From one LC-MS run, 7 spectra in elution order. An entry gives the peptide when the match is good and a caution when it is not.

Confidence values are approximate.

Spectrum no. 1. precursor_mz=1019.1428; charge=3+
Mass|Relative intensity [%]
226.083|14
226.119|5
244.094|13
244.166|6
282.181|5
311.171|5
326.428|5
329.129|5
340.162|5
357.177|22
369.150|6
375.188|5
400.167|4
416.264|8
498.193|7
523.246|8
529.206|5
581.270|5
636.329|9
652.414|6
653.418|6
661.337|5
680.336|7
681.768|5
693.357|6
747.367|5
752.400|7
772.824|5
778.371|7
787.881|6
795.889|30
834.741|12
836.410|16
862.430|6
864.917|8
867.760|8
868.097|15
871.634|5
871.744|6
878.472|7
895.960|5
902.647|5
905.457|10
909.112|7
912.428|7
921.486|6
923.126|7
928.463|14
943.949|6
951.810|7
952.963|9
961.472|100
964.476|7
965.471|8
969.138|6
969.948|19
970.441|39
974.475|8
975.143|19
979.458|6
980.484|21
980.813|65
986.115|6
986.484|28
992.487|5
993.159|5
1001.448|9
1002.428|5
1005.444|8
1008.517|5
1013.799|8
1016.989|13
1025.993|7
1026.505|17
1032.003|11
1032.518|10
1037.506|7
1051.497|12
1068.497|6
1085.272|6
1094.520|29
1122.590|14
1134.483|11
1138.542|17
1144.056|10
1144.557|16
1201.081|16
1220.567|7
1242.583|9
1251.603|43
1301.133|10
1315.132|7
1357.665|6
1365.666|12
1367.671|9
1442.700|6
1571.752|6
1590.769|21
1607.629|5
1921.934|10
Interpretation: S[+79.9663]SSIVTNVHEPPHPQNLSSQAEISSSSR (low); else SSSIVT[+79.9663]NVHEPPHPQNLSSQAEISSSSR (very low); else SSS[+79.9663]IVTNVHEPPHPQNLSSQAEISSSSR (very low); else SS[+79.9663]SIVTNVHEPPHPQNLSSQAEISSSSR (very low)
Too few site-determining ions to place the modification firmly.
Protein match: Anion exchange protein (A4K8Z5)
Ions assigned for the first candidate: {"523.246": "y(5)", "636.329": "y(6)", "836.410": "y(8)", "964.476": "y(9)", "1051.497": "y(10)", "1138.542": "y(11)", "1251.603": "y(12)", "1365.666": "y(13)", "747.367": "y(14)^2+", "1590.769": "y(15)", "795.889": "y(15)^2+", "1921.934": "y(18)", "961.472": "y(18)^2+", "1025.993": "y(19)^2+", "1094.520": "y(20)^2+", "1144.056": "y(21)^2+", "1201.081": "y(22)^2+", "1301.133": "y(24)^2+", "1357.665": "y(25)^2+", "905.457": "y(25)^3+", "1005.444": "b(9)", "1134.483": "b(10)", "952.963": "y(18)-NH3^2+", "1016.989": "y(19)-H2O^2+", "1242.583": "y(23)-H2O^2+", "244.094": "b(3)-H3PO4", "357.177": "b(4)-H3PO4", "1367.671": "b(13)-H3PO4", "986.484": "precursor-H3PO4^3+", "226.119": "PQ internal", "340.162": "PQN internal", "375.188": "ISSS internal", "965.471": "y(9) 13C", "1144.557": "y(21)^2+ 13C"}

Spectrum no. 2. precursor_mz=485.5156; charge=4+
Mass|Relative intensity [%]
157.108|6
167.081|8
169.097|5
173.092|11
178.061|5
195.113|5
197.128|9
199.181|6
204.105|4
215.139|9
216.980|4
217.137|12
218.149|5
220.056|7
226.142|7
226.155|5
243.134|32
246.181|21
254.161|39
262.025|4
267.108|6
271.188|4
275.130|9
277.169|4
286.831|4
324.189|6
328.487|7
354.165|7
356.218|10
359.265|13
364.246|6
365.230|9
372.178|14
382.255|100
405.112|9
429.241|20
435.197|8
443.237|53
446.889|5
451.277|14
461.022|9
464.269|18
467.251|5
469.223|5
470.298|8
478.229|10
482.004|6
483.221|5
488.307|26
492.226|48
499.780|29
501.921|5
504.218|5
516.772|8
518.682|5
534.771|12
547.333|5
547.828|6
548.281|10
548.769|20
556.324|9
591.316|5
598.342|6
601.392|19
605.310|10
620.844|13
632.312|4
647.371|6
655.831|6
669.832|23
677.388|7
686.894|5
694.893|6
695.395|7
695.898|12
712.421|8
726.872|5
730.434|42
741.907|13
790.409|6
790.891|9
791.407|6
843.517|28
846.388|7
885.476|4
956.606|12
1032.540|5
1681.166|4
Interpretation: RPKS[+79.9663]PAEHLLEIELVK (high)
Precursor mass error: -0.3 ppm | Matched intensity: 74% | Protein match: Discs large (Dlg, A0A8E6P5C4) | Stretches of unproven order: R1-P2, A6-E7, V15-K16
Ions assigned: {"246.181": "y(2)", "359.265": "y(3)", "488.307": "y(4)", "601.392": "y(5)", "730.434": "y(6)", "843.517": "y(7)", "956.606": "y(8)", "547.333": "y(9)^2+", "647.371": "y(11)^2+", "695.898": "y(12)^2+", "464.269": "y(12)^3+", "254.161": "b(2)", "382.255": "b(3)", "275.130": "b(4)^2+", "846.388": "b(7)", "492.226": "b(8)^2+", "328.487": "b(8)^3+", "548.769": "b(9)^2+", "605.310": "b(10)^2+", "669.832": "b(11)^2+", "446.889": "b(11)^3+", "790.891": "b(13)^2+", "470.298": "y(4)-H2O", "712.421": "y(6)-H2O", "686.894": "y(12)-H2O^2+", "364.246": "b(3)-H2O", "451.277": "b(4)-H3PO4", "226.142": "b(4)-H3PO4^2+", "885.476": "b(8)-H3PO4", "443.237": "b(8)-H3PO4^2+", "483.221": "b(8)-H2O^2+", "499.780": "b(9)-H3PO4^2+", "556.324": "b(10)-H3PO4^2+", "620.844": "b(11)-H3PO4^2+", "677.388": "b(12)-H3PO4^2+", "741.907": "b(13)-H3PO4^2+", "461.022": "precursor-H3PO4^4+", "169.097": "PA internal", "215.139": "LE-CO internal", "226.155": "PK internal", "243.134": "LE internal", "267.108": "EH internal", "354.165": "EIE-H2O internal", "356.218": "LLE internal", "372.178": "EIE internal", "435.197": "PAEH internal", "548.281": "PAEHL internal"}

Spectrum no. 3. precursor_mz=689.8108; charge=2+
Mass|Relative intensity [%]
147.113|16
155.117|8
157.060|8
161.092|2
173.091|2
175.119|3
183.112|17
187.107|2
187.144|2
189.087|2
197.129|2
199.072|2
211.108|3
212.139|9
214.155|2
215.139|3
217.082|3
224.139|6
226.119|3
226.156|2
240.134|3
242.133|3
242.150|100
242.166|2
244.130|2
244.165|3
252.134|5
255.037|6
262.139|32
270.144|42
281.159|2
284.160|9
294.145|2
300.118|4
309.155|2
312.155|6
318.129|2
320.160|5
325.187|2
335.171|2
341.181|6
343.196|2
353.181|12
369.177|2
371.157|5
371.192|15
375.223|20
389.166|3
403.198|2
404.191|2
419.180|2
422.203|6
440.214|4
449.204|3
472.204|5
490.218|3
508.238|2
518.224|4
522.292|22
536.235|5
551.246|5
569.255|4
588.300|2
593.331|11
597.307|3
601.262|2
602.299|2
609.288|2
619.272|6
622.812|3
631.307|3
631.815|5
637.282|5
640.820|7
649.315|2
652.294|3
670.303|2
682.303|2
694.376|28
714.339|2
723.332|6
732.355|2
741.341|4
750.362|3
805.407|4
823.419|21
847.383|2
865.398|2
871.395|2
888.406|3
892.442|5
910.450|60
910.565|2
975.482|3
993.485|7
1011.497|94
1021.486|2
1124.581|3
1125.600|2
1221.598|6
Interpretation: SS[+79.9663]ITSETAFIDK (fairly high); else S[+79.9663]SITSETAFIDK (very low)
Too few site-determining ions to place the modification firmly.
Precursor mass error: +0.4 ppm | Matched intensity: 57% | Protein match: Neurofilament protein (NF220, Q25388) | Stretches of unproven order: S1-S2
Ions assigned for the first candidate: {"147.113": "y(1)", "262.139": "y(2)", "375.223": "y(3)", "522.292": "y(4)", "593.331": "y(5)", "694.376": "y(6)", "823.419": "y(7)", "910.450": "y(8)", "1011.497": "y(9)", "1124.581": "y(10)", "255.037": "b(2)", "244.130": "y(2)-H2O", "805.407": "y(7)-H2O", "892.442": "y(8)-H2O", "993.485": "y(9)-H2O", "597.307": "y(11)-H3PO4^2+", "637.282": "y(11)-H2O^2+", "157.060": "b(2)-H3PO4", "270.144": "b(3)-H3PO4", "371.192": "b(4)-H3PO4", "640.820": "precursor-H3PO4^2+", "161.092": "TS-CO internal", "173.091": "TA internal", "187.144": "IT-CO internal", "189.087": "TS internal", "197.129": "IT-H2O internal", "199.072": "SE-H2O internal", "215.139": "IT internal", "217.082": "SE internal", "300.118": "TSE-H2O internal", "318.129": "TSE internal", "320.160": "TAF internal", "389.166": "SETA internal", "419.180": "TSET internal", "449.204": "ETAF internal"}

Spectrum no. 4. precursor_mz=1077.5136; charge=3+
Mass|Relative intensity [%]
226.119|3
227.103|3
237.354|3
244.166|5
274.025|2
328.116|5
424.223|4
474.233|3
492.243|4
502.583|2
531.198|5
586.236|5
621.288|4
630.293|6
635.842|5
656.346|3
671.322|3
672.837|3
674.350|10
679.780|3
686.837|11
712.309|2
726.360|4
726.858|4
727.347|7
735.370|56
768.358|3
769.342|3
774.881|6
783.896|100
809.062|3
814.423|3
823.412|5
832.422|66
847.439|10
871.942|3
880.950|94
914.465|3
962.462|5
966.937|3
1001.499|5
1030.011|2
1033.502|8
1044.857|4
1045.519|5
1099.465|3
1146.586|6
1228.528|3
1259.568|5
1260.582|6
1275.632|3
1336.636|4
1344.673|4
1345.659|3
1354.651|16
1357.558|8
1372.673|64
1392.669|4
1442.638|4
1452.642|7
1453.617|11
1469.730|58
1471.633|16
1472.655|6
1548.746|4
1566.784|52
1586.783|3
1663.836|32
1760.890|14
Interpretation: FDKTLS[+79.9663]PTEEELPPPPPELADSNQGGTKR (fairly high)
Precursor mass error: +0.3 ppm | Matched intensity: 82% | Protein match: Discs large (Dlg, A0A8E6P5C4) | Stretches of unproven order: F1-T4, L5-E9, S22-R29
Ions assigned: {"847.439": "y(8)", "424.223": "y(8)^2+", "962.462": "y(9)", "1033.502": "y(10)", "1146.586": "y(11)", "1275.632": "y(12)", "1372.673": "y(13)", "686.837": "y(13)^2+", "1469.730": "y(14)", "735.370": "y(14)^2+", "1566.784": "y(15)", "783.896": "y(15)^2+", "1663.836": "y(16)", "832.422": "y(16)^2+", "1760.890": "y(17)", "880.950": "y(17)^2+", "492.243": "b(4)", "1099.465": "b(9)", "1357.558": "b(11)", "726.360": "y(14)-H2O^2+", "726.858": "y(14)-NH3^2+", "823.412": "y(16)-H2O^2+", "871.942": "y(17)-H2O^2+", "474.233": "b(4)-H2O", "674.350": "b(6)-H3PO4", "1001.499": "b(9)-H3PO4", "1259.568": "b(11)-H3PO4", "630.293": "b(11)-H3PO4^2+", "1452.642": "b(12)-H2O", "1453.617": "b(12)-NH3", "1336.636": "b(25)-H3PO4^2+", "1044.857": "precursor-H3PO4^3+", "227.103": "PE internal", "586.236": "PTEEE internal", "1260.582": "b(11)-H3PO4 13C"}

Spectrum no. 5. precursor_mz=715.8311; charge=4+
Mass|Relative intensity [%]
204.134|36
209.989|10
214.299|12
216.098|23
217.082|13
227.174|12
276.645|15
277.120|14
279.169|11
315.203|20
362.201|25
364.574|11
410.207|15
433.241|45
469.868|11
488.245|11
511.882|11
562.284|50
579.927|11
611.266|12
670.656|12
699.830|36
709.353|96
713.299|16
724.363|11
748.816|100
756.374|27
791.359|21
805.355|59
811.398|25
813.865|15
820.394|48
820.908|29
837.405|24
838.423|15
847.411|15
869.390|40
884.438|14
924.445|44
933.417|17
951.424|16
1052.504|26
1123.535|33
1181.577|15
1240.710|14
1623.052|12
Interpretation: DSKIS[+79.9663]ELDDRADALQAGASQFEASAGK (low); else DS[+79.9663]KISELDDRADALQAGASQFEASAGK (low)
Too few site-determining ions to place the modification firmly.
Protein match: Synaptobrevin (P47194)
Ions assigned for the first candidate: {"204.134": "y(2)", "362.201": "y(4)", "433.241": "y(5)", "562.284": "y(6)", "709.353": "y(7)", "837.405": "y(8)", "924.445": "y(9)", "1052.504": "y(11)", "1123.535": "y(12)", "811.398": "y(17)^2+", "713.299": "b(12)^2+", "748.816": "b(13)^2+", "805.355": "b(14)^2+", "869.390": "b(15)^2+", "579.927": "b(15)^3+", "933.417": "b(17)^2+", "820.394": "y(8)-NH3", "410.207": "y(8)-H2O^2+", "611.266": "b(10)-H2O^2+", "699.830": "b(13)-H3PO4^2+", "756.374": "b(14)-H3PO4^2+", "884.438": "b(17)-H3PO4^2+", "216.098": "SQ internal", "277.120": "FE internal"}

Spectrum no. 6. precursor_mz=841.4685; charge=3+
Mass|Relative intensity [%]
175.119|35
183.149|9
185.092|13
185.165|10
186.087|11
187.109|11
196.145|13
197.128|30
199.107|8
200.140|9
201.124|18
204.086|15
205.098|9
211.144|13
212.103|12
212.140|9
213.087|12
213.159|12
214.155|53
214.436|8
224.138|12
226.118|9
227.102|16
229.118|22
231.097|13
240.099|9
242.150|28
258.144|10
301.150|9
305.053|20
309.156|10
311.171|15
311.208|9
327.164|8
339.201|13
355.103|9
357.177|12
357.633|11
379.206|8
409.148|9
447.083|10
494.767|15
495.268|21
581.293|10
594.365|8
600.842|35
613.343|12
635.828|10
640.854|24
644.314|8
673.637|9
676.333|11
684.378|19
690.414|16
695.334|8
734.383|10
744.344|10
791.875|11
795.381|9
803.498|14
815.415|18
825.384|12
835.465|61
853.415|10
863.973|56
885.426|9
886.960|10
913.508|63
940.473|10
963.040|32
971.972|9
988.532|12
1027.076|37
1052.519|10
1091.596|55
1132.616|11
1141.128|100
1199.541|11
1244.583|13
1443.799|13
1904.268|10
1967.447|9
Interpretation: QIVEQVVGARPNEAEVLSTILTR (fairly high)
Precursor mass error: -1.1 ppm | Matched intensity: 48% | Stretches of unproven order: Q1-I2, A9-V16, S18-T22
Ions assigned: {"175.119": "y(1)", "690.414": "y(6)", "803.498": "y(7)", "835.465": "y(15)^2+", "863.973": "y(16)^2+", "913.508": "y(17)^2+", "963.040": "y(18)^2+", "1027.076": "y(19)^2+", "1091.596": "y(20)^2+", "1141.128": "y(21)^2+", "242.150": "b(2)", "1132.616": "y(21)-NH3^2+", "224.138": "b(2)-H2O", "581.293": "b(5)-NH3", "214.155": "a(2)", "185.165": "IV-CO internal", "201.124": "LS internal", "212.103": "PN internal", "213.159": "IV internal", "229.118": "VE internal", "357.177": "VEQ internal"}

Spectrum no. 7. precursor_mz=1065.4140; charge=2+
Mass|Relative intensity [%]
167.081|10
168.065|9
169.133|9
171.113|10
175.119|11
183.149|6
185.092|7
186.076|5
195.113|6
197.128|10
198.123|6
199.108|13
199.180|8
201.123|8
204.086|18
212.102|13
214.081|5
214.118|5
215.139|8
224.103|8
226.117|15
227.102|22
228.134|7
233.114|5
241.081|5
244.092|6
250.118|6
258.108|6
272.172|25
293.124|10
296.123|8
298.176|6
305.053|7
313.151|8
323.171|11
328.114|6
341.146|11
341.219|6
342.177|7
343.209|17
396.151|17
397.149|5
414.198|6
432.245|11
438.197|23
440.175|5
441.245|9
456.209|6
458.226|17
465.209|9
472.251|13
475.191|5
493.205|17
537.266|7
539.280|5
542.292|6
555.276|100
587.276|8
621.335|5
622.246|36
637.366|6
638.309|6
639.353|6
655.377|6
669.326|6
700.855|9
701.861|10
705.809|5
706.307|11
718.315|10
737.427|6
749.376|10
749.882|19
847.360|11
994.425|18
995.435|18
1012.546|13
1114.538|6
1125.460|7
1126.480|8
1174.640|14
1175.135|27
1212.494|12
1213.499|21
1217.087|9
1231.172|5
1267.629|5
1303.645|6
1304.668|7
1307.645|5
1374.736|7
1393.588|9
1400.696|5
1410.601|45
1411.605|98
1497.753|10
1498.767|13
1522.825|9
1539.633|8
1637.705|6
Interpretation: [-17.0265]-QASGS[+79.9663]PEPTSMFEMDEAPR (fairly high)
Precursor mass error: +0.7 ppm | Matched intensity: 24% | Protein match: Anion exchange protein (A4K8Z5) | Stretches of unproven order: Q1-P6, P8-T9
Ions assigned: {"175.119": "y(1)", "272.172": "y(2)", "343.209": "y(3)", "472.251": "y(4)", "587.276": "y(5)", "718.315": "y(6)", "847.360": "y(7)", "994.425": "y(8)", "1125.460": "y(9)", "1212.494": "y(10)", "1410.601": "y(12)", "705.809": "y(12)^2+", "1539.633": "y(13)", "1393.588": "y(12)-NH3", "396.151": "b(5)-H3PO4", "493.205": "b(6)-H3PO4", "622.246": "b(7)-H3PO4", "995.435": "y(8) 13C"}

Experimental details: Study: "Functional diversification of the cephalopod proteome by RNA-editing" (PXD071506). The study covers Homo sapiens and Doryteuthis pealeii. For digestion, trypsin was used. The measurements used Orbitrap Exploris 480 as the mass spectrometer and HCD for fragmentation.